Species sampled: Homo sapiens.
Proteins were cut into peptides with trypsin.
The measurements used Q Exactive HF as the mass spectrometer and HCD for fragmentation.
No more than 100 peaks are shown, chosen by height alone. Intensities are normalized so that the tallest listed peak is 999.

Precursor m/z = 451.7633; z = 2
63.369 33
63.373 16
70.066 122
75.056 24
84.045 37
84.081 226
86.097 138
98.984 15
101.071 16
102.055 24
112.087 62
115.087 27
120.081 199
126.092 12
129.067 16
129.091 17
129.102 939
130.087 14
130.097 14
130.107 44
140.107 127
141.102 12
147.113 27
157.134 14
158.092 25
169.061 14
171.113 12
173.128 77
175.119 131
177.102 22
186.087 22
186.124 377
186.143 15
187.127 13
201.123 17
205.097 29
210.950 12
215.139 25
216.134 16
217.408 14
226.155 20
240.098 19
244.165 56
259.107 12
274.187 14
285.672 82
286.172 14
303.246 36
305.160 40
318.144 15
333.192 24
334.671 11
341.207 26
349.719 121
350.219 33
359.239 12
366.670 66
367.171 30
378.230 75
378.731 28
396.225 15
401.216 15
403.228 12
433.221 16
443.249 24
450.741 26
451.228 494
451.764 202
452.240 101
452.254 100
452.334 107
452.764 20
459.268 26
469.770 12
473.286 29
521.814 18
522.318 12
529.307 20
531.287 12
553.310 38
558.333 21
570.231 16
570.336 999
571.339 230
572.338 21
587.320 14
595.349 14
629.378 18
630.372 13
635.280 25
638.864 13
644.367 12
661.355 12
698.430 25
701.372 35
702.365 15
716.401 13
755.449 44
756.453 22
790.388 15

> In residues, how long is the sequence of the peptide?
7 residues in total.

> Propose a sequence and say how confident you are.
FGKPNK(+56.03)R
Estimated probability: 90%

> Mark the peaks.
570.336  y4
571.339  y4 iso1
84.081  immonium K-17
451.764  precursor^2+
120.081  immonium F
175.119  y1
70.066  immonium P
349.719  y5^2+
285.672  y4^2+
378.230  y6^2+
112.087  immonium R-17
755.449  y6
553.310  y4-17
350.219  y5^2+ iso1
205.097  b2
473.286  y3
378.731  y6^2+ iso1
341.207  y5-17^2+
698.430  y5
158.092  y1-17
333.192  b3
443.249  precursor-17^2+
756.453  y6 iso1
177.102  a2
572.338  y4 iso2
396.225  int(PNK(+56.03))
286.172  y4^2+ iso1
359.239  y2

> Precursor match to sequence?
Error -1.5 ppm vs. calculated m/z 451.7640.

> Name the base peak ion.
mz=570.336; ion=y4; description=the last 4 residues (PNKR), charge 1+

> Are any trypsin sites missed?
No missed sites.